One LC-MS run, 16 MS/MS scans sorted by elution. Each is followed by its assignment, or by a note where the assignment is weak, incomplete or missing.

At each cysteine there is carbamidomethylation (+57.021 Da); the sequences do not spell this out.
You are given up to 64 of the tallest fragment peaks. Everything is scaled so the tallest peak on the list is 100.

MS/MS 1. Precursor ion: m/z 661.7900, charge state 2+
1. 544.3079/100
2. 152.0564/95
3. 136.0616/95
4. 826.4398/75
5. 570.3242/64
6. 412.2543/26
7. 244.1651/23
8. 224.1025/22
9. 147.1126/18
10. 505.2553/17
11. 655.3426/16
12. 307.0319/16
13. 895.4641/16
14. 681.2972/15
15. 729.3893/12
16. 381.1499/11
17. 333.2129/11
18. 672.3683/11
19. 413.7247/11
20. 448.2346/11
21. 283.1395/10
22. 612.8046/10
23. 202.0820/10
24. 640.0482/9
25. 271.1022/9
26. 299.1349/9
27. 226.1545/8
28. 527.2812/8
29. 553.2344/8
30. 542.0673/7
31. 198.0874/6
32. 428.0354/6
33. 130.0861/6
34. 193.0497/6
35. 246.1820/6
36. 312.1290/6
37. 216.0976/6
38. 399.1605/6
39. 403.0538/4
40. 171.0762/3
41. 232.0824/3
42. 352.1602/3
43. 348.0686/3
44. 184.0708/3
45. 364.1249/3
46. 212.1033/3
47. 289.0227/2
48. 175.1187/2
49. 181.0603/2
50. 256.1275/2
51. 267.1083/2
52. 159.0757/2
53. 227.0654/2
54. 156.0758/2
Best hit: GASNS(ph)PGQPNSVK (0.99)
Mods: phosphorylation on S5
Bonds covered: 8 of 12
Ion assignments: y1-NH3 130.09, y1 147.11, int AS 159.08, int SN-H2O 184.07, b3-H2O 198.09, int SN 202.08, int PN 212.10, b3 216.10, y2 246.18, int PGQ 283.14, int PNS 299.13, b4-H2O 312.13, y3 333.21, b5-H3PO4 399.16, y8++ 413.72, y9-H3PO4++ 448.23, y10-H3PO4++ 505.26, y5-NH3 527.28, y5 544.31, b7-H3PO4 553.23, prec-H3PO4++ 612.80, y6-NH3 655.34, y6 672.37, b8-H3PO4 681.30, y7 729.39, y8 826.44, y9-H3PO4 895.46

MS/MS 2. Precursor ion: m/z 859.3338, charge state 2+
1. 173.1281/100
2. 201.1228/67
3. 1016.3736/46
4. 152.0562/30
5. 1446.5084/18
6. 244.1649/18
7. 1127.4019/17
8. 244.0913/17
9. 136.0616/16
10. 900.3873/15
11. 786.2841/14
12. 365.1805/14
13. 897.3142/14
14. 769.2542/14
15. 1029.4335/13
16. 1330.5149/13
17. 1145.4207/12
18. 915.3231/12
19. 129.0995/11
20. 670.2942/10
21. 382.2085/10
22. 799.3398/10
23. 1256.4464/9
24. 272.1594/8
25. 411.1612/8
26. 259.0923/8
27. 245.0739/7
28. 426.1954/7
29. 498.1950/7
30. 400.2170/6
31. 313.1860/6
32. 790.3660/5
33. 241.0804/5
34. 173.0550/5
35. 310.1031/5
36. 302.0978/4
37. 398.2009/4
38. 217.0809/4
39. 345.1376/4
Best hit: SLAGDEETECQSS(ph)PK (0.98)
Mods: phosphorylation on S13
Bonds covered: 9 of 14
Ion assignments: int GD 173.06, a2 173.13, b2 201.12, int DE-CO 217.08, int EE-H2O 241.08, int AGD 244.09, y2 244.16, int DE 245.07, int EE 259.09, b3 272.16, int GDE 302.10, y3-H3PO4 313.19, y4-H3PO4 400.22, y3 411.16, b5-H2O 426.20, y4 498.20, y6-NH3 769.25, y6 786.28, y7-H2O 897.31, y7 915.32, y8 1016.37, y9-H2O 1127.40, y9 1145.42, y10-H2O 1256.45, y12 1446.51

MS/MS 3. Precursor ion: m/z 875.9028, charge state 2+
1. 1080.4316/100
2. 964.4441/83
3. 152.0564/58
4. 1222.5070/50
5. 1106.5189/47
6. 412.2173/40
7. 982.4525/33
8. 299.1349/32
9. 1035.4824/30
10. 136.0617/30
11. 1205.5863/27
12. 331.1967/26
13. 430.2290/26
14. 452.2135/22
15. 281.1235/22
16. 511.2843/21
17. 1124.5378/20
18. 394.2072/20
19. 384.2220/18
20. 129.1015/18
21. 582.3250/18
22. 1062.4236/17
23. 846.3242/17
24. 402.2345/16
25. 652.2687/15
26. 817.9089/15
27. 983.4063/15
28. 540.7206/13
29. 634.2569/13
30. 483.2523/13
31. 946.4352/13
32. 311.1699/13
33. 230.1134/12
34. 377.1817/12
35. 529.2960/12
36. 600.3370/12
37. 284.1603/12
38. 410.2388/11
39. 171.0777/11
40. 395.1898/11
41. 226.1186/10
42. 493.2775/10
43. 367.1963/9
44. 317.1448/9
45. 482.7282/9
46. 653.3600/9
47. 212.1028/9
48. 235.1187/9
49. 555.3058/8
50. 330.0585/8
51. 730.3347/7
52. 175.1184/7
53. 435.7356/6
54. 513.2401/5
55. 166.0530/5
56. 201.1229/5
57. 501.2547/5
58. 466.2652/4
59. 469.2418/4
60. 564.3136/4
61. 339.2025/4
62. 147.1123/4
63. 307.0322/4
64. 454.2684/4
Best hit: GATSLVAAPHSSSSS(ph)PSK (0.35) / GATSLVAAPHSSS(ph)SSPSK (0.15) / GATSLVAAPHS(ph)SSSSPSK (0.15) / GATSLVAAPHSSSS(ph)SPSK (0.15) / another sequence or form (0.20)
Ion assignments for the leading candidate: y1-H2O 129.10, y1 147.11, int SL 201.12, b3-H2O 212.10, b3 230.11, int PH 235.12, b4-H2O 299.13, b4 317.14, y3 331.20, int VAAP 339.20, a5 402.23, b5-H2O 412.22, b5 430.23, b6-H2O 511.28, b6 529.30, y10++ 540.72, b7-H2O 582.33, b7 600.34, b8-H2O 653.36, y8 846.32, y10-H3PO4 982.45, y10-H2O 1062.42, y10 1080.43, y12-H3PO4 1124.54, y12 1222.51

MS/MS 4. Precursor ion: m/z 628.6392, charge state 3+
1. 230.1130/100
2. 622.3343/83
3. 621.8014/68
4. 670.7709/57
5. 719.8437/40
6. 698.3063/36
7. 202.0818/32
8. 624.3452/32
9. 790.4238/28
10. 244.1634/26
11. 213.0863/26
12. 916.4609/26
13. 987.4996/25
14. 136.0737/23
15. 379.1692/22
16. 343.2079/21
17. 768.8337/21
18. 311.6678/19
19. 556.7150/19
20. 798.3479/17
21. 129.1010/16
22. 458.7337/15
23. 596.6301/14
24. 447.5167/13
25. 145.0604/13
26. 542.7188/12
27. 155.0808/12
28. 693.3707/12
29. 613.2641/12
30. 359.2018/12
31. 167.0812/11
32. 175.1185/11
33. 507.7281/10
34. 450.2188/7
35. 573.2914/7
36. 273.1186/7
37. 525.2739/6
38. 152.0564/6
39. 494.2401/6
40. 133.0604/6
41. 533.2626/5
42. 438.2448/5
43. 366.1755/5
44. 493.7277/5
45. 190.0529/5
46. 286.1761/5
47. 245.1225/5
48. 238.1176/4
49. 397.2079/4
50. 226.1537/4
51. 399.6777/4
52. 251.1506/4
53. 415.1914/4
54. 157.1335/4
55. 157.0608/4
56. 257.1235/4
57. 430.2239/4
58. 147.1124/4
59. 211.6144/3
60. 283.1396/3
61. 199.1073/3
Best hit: SGGAQTLALAGS(ph)PAPSGHPK (0.99)
Mods: phosphorylation on S12
Bonds covered: 11 of 19
Ion assignments: y1-H2O 129.10, b2 145.06, y1 147.11, b3 202.08, y2-H2O 226.15, y2 244.16, a4 245.12, int GAQ 257.12, b4 273.12, int TLA 286.18, y6++ 311.67, int PSGH 379.17, y9-H3PO4++ 430.22, y4 438.24, y10-H3PO4++ 458.73, y10++ 507.73, y5 525.27, y6 622.33, y7 693.37, y8 790.42, y10-H3PO4 916.46, y11-H3PO4 987.50

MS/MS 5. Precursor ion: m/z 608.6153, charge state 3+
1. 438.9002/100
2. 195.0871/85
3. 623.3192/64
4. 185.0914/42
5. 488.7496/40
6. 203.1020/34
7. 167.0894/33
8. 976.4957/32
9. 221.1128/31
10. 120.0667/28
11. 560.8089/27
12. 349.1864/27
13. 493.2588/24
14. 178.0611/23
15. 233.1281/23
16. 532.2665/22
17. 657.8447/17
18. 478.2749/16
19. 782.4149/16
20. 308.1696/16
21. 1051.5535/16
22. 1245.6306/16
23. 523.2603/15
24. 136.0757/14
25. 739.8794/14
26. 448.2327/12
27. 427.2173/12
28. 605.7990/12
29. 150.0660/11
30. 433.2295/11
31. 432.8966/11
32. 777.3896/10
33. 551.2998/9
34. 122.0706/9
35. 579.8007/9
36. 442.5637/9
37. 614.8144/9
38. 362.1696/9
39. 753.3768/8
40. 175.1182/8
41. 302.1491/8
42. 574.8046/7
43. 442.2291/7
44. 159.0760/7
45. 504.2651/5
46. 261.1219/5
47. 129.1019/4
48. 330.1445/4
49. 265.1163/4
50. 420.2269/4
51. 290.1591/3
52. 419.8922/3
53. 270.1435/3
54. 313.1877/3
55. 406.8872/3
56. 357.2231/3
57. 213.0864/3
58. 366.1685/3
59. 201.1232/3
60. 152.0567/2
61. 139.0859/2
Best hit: GHLSRPEAQSLS(ph)PYTT (0.65) / GHLSRPEAQS(ph)LSPYTT (0.35)
Ion assignments for the leading candidate: y1 120.07, Y immonium 136.08, a2 167.09, b2 195.09, int LS 201.12, y2-H2O 203.10, y2 221.11, int PY-CO 233.13, int PY 261.12, int YT 265.12, b3-H2O 290.16, b3 308.17, int LSR 357.22, int PYT 362.17, y3-H2O 366.17, b9++ 488.75, b10-H2O++ 523.26, b10++ 532.27, b5 551.30, b11-H2O++ 579.80, b12-H3PO4++ 623.32, b14-H3PO4++ 753.38, b7 777.39, b9 976.50, b12-H3PO4 1245.63

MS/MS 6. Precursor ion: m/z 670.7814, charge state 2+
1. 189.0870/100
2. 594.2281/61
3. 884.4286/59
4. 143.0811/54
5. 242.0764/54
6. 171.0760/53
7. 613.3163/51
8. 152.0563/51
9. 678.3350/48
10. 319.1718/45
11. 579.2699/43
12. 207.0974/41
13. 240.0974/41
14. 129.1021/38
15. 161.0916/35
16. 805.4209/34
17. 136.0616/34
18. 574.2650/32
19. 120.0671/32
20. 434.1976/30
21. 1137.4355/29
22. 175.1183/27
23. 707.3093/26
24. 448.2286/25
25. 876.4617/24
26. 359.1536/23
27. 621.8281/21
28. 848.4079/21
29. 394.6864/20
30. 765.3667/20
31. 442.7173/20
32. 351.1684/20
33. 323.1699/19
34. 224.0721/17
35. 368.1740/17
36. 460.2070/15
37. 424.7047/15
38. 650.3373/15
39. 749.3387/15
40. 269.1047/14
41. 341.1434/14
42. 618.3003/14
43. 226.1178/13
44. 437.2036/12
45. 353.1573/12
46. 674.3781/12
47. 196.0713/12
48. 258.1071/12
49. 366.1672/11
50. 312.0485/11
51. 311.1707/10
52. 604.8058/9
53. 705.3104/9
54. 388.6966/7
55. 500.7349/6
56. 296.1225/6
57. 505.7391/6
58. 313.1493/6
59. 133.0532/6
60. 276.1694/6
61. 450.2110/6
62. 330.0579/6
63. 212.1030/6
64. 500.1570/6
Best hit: ST(ph)STPNVHMVST (0.45) / S(ph)TSTPNVHMVST (0.30) / STS(ph)TPNVHMVST (0.10) / STST(ph)PNVHMVST (0.10)
Ion assignments for the leading candidate: y1 120.07, b2-H3PO4 171.08, y2-H2O 189.09, y2 207.10, b3-H3PO4 258.11, int PNV 311.17, int TPN 313.15, b4-H3PO4 359.15, int VHM 368.17, y4 437.20, y8++ 442.72, int PNVH 448.23, y5 574.27, int PNVHM 579.27, int PNVHMV 678.34, y8 884.43

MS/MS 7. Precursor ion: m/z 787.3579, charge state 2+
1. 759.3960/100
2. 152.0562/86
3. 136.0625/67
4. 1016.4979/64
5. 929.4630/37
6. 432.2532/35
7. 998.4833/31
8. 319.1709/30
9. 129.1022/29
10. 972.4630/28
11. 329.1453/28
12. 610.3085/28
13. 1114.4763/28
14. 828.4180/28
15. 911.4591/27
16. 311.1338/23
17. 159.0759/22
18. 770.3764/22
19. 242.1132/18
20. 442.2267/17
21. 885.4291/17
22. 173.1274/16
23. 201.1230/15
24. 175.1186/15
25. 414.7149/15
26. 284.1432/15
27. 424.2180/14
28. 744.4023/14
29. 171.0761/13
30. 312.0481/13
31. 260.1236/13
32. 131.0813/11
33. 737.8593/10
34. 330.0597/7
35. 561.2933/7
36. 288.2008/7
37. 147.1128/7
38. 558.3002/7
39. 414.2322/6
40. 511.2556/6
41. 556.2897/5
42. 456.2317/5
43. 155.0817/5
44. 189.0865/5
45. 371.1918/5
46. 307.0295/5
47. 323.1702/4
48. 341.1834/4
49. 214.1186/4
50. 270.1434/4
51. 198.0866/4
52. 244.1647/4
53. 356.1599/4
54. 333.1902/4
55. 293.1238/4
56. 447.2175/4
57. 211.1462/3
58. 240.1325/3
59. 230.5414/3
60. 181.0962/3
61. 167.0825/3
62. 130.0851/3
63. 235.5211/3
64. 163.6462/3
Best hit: SATSLSTS(ph)PTELGSR (0.99)
Mods: phosphorylation on S8
Bonds covered: 8 of 14
Ion assignments: a2 131.08, b2 159.08, int TS-H2O 171.08, int SL-CO 173.13, y1 175.12, int TS 189.09, int SL 201.12, b3-H2O 242.11, b3 260.12, y3 319.17, b4-H2O 329.15, y7-H2O++ 371.19, y8-H3PO4++ 414.71, y4 432.25, b5-H2O 442.23, y5 561.29, y7 759.40, y8-H3PO4 828.42, y9-H3PO4 929.46, y10-H3PO4 1016.50, y10 1114.48

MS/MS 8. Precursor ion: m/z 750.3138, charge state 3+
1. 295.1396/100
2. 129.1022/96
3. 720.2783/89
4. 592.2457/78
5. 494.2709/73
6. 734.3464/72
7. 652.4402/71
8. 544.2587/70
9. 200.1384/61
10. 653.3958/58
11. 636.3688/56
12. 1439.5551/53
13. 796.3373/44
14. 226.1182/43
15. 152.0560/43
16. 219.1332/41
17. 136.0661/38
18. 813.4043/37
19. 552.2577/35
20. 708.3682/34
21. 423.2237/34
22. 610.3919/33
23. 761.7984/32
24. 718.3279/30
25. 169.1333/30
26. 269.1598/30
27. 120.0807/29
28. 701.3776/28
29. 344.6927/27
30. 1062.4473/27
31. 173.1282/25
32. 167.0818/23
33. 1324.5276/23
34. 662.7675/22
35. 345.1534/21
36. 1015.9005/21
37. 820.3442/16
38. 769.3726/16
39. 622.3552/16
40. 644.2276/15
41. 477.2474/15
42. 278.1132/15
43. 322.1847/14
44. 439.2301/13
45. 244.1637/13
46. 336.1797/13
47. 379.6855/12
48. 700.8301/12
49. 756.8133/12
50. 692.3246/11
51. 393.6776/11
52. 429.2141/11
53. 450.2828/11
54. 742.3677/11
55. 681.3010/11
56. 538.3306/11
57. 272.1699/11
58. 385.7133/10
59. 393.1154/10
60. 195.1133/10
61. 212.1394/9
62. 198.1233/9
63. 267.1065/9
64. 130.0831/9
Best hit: AKS(ph)PQPPVEEEDEHFDDTV (0.90)
Mods: phosphorylation on S3
Bonds covered: 5 of 18
Ion assignments: F immonium 120.08, b2 200.14, y2 219.13, b3-H3PO4 269.16, b7-H3PO4++ 344.69, b6++ 345.15, int S(ph)PQ 393.12, b7++ 393.68, int PPVE 423.22, b5-H3PO4 494.27, b5 592.25, int PPVEEE 681.30, y14-H2O++ 820.34, b17++ 1015.90

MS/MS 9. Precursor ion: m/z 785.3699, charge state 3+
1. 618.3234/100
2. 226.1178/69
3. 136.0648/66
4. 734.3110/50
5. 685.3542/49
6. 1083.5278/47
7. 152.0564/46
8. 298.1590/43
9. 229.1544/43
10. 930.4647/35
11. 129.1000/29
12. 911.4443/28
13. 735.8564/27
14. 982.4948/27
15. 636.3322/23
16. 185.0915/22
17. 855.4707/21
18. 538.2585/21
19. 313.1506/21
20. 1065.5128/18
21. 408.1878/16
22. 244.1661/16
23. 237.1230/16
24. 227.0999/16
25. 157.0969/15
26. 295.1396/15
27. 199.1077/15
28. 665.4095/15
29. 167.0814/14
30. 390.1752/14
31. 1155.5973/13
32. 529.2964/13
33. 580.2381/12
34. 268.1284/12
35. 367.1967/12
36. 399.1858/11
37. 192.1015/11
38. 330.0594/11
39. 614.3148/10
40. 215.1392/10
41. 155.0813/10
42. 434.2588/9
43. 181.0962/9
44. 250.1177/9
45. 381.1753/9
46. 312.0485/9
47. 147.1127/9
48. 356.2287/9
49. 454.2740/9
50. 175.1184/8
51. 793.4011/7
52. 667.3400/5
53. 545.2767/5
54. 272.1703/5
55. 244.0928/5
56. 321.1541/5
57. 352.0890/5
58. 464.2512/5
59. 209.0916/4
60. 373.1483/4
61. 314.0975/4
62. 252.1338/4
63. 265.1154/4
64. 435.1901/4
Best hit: NKIEEAPEATPQPSQPGPSS(ph)PI (0.70) / NKIEEAPEATPQPSQPGPS(ph)SPI (0.20)
Ion assignments for the leading candidate: b2-NH3 226.12, y2 229.15, int PGP 252.13, int QPS-H2O 295.14, int QPS 313.15, int PSS(ph) 352.09, b3 356.23, int PEAT 399.19, int PQPSQ 538.26, y5 580.24, b5 614.31, y7-H3PO4 636.33, b6-H2O 667.34, b6 685.35, y7 734.31, b8 911.44, b10-H2O 1065.51, b10 1083.53

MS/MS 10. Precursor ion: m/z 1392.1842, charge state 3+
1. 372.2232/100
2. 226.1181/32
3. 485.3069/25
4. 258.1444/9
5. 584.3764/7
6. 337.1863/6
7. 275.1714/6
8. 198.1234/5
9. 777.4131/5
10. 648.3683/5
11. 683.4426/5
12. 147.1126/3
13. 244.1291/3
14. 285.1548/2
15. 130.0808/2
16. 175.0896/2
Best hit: MAPPPKEVEEDS(ph)EDEEMSEDEEDDS(ph)S(ph)GEEVVIPQK (0.15) / MAPPPKEVEEDS(ph)EDEEMS(ph)EDEEDDSS(ph)GEEVVIPQK (0.15) / MAPPPKEVEEDSEDEEMS(ph)EDEEDDS(ph)S(ph)GEEVVIPQK (0.10) / MAPPPKEVEEDS(ph)EDEEMS(ph)EDEEDDS(ph)SGEEVVIPQK (0.10) / another sequence or form (0.50)
Ion assignments for the leading candidate: y1 147.11, a2 175.09, int PQ-CO 198.12, int PQ 226.12, y2-NH3 258.14, y2 275.17, y3 372.22, y4 485.31, y5 584.38, int PPPKEV 648.37, y6 683.44

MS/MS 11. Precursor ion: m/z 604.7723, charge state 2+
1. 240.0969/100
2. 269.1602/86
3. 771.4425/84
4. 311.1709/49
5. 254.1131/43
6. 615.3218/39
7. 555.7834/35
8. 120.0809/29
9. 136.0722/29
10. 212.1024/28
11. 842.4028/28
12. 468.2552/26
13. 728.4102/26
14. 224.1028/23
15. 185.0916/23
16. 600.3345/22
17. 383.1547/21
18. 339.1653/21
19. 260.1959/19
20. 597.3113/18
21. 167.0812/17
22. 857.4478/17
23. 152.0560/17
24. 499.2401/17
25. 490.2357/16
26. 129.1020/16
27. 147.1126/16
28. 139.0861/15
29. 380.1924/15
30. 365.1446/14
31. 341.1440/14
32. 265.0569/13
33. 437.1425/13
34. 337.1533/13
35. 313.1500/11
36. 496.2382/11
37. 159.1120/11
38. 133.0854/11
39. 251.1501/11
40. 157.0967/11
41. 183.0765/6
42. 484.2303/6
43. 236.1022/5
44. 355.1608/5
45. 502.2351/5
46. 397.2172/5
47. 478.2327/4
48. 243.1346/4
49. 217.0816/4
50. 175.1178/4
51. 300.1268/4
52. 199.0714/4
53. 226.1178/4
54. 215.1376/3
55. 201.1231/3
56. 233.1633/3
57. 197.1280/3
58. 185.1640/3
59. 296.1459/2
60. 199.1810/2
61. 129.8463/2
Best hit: S(ph)PSELFAQHI (0.95) / SPS(ph)ELFAQHI (0.05)
Mods: phosphorylation on S1
Bonds covered: 7 of 9
Ion assignments for the leading candidate: F immonium 120.08, b2-H3PO4 167.08, y2-H2O 251.15, b3-H3PO4 254.11, b2 265.06, y2 269.16, y3-NH3 380.19, b4-H3PO4 383.15, y3 397.22, y4 468.26, int FAQH 484.23, b9-H3PO4++ 490.24, b5-H3PO4 496.24, prec-H3PO4++ 555.78, y5 615.32, y6 728.41, b8-H3PO4 842.40, y7 857.45

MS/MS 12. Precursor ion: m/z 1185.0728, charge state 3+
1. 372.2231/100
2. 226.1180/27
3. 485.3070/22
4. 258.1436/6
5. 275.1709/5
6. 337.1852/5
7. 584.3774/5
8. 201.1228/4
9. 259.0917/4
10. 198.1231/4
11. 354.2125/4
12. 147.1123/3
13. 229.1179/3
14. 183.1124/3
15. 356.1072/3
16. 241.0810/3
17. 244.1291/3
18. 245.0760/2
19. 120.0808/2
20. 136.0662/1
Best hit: EVEEDS(ph)EDEEMSEDEEDDS(ph)S(ph)GEEVVIPQK (0.15) / EVEEDS(ph)EDEEMS(ph)EDEEDDSS(ph)GEEVVIPQK (0.15) / EVEEDSEDEEMS(ph)EDEEDDS(ph)S(ph)GEEVVIPQK (0.10) / EVEEDS(ph)EDEEMS(ph)EDEEDDS(ph)SGEEVVIPQK (0.10) / another sequence or form (0.50)
Ion assignments for the leading candidate: y1 147.11, int PQ-CO 198.12, a2 201.12, int PQ 226.12, b2 229.12, int EE-H2O 241.08, int ED 245.08, y2-NH3 258.14, int EE 259.09, y2 275.17, y3-H2O 354.21, y3 372.22, y4 485.31, y5 584.38

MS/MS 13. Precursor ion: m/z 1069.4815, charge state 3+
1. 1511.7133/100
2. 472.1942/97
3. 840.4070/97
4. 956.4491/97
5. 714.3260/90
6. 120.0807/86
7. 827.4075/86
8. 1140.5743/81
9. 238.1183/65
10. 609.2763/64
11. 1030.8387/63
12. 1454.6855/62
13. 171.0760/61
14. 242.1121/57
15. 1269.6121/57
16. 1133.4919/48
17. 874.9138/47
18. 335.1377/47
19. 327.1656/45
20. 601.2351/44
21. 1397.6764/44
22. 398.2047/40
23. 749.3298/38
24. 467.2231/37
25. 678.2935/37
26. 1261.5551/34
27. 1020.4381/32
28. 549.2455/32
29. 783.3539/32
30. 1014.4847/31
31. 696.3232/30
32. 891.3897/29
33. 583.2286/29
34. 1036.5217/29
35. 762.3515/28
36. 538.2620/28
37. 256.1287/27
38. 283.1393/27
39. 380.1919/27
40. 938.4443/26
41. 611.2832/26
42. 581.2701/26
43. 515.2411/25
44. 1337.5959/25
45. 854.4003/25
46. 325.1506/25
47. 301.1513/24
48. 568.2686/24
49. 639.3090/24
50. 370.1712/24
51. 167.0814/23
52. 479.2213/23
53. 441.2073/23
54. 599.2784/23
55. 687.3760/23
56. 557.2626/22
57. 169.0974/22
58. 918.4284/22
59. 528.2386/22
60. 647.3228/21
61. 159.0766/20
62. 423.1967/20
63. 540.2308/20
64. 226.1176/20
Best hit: S(ph)TAPSAAASASASAAASSPAGGGAEALELLEHCGV (0.25) / STAPSAAASAS(ph)ASAAASSPAGGGAEALELLEHCGV (0.15) / STAPSAAAS(ph)ASASAAASSPAGGGAEALELLEHCGV (0.15) / STAPSAAASASASAAASS(ph)PAGGGAEALELLEHCGV (0.10) / another sequence or form (0.35)
Ion assignments for the leading candidate: int SA 159.08, int AP 169.10, b2-H3PO4 171.08, int PAG 226.12, int APS-H2O 238.12, b3-H3PO4 242.11, int APS 256.13, int PAGG 283.14, int SAAA 301.15, int APSA 327.17, y3 335.14, int LEH 380.19, int PSAAA 398.20, y4 472.19, b7-H3PO4 568.27, y5-H2O 583.23, y5 601.24, b8-H3PO4 639.31, y6-H2O 696.32, y6 714.33, y7 827.41, y17++ 840.41, y18-H2O++ 874.91, y19-H2O++ 918.43, y8-H2O 938.44, y8 956.45, y10 1140.57, y11 1269.61, y13 1397.68, y14 1454.69, y15 1511.71

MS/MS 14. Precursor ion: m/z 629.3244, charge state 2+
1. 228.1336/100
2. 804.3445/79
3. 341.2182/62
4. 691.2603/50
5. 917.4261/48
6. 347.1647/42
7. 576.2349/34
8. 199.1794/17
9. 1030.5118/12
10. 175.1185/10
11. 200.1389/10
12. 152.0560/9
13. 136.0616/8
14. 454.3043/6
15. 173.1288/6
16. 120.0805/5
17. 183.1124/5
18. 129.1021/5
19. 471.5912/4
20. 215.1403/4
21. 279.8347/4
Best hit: (carb)-AILILDNDGDR (0.85) / another sequence or form (0.15)
Mods: carbamylation on the N-terminus
Bonds covered: 7 of 10
Ion assignments: y1 175.12, a2 200.14, b2 228.13, b3 341.22, y3 347.16, b4 454.30, y5 576.23, y6 691.26, y7 804.34, y8 917.43, y9 1030.51

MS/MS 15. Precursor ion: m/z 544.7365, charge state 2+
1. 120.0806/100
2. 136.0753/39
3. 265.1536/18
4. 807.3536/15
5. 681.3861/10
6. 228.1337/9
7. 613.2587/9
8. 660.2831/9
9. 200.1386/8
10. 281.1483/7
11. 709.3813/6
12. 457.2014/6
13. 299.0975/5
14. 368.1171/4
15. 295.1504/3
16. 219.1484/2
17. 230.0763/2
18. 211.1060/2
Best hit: NLNDS(ph)SLFV (0.55) / NLNDSS(ph)LFV (0.45)
Ion assignments for the leading candidate: F immonium 120.08, a2 200.14, b2-NH3 211.11, b2 228.13, int ND 230.08, y2 265.15, b4 457.20, b6-H3PO4 613.26

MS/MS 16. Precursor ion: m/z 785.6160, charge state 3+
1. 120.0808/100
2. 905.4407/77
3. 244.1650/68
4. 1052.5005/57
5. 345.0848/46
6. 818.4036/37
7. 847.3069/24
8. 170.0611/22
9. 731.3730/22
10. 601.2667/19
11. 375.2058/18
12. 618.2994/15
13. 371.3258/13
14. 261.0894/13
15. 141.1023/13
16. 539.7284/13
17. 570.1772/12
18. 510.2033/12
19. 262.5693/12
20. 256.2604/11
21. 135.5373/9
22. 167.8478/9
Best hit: S(ph)VAS(ph)NQS(ph)EMEFSSLQDMPK (0.80) / another sequence or form (0.20)
Ion assignments: F immonium 120.08, y2 244.17, int EM 261.09, y3 375.21, y5-NH3 601.27, y5 618.30, y6 731.37, y7 818.40, y8 905.44, y9 1052.50

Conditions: Sample from Homo sapiens. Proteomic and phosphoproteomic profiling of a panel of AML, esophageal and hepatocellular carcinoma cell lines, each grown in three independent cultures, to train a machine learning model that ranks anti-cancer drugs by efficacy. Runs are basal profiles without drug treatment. Proteolytic enzyme: trypsin. These spectra were measured on Q Exactive Plus.